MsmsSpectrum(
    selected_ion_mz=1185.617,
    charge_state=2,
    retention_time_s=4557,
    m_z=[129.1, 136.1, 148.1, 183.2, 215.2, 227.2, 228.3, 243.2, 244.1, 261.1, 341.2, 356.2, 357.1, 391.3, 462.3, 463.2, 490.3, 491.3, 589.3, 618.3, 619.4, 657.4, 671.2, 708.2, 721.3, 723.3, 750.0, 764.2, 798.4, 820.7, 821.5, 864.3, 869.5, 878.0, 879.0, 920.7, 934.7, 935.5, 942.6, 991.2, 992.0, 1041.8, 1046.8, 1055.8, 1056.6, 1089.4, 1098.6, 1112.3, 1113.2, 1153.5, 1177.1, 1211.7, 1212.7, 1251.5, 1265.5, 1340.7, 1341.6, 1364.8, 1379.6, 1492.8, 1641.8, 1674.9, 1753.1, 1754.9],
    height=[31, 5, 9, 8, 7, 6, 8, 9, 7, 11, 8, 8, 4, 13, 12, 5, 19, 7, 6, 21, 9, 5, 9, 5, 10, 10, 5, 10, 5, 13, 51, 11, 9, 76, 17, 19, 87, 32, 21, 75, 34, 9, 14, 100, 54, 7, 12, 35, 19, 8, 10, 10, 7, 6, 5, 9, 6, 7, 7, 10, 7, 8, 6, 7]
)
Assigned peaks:
ion	m/z
y1	148.1
y2	261.1
b2	228.3
b3	391.3
b4	490.3
b5	618.3
b9	1098.6
b10	1211.7
b11	1340.7
b13^2+	764.2
b14	1641.8
b14^2+	821.5
b15	1754.9
b15^2+	878.0
b16^2+	934.7
b18^2+	1055.8
b19^2+	1112.3
y2-H2O	243.2
b12-H2O	1379.6
a4	462.3
Y immonium	136.1
b4 isotope	491.3
b5 isotope	619.4
b10 isotope	1212.7
b11 isotope	1341.6
Call: KVYVKPDMHLEGEDLLLEIE
Estimated probability: 99%
Molecular formula: C107H172N24O34S | Explained intensity: 51% | Backbone bonds with an ion: 13 of 19 | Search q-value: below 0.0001 | Source protein: Pyruvate carboxylase (LOC108715122, A0A1L8GCZ4) | Location: 1158-1177 | Species: Xenopus laevis | Precursor neutral mass: 2369.219 Da | Order taken from the database: K1-V2, P6-H9, G12-E13, L17-E18

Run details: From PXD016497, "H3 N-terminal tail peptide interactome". The biological material was derived from Xenopus laevis. Experimental condition: material: egg extract; extract: biotinylated H3.3 N-terminal tail peptide pull-down, streptavidin beads. Enzyme: trypsin. Instrument and fragmentation method: Orbitrap Fusion, HCD. MS2 resolution: low (0.5 m/z tolerance).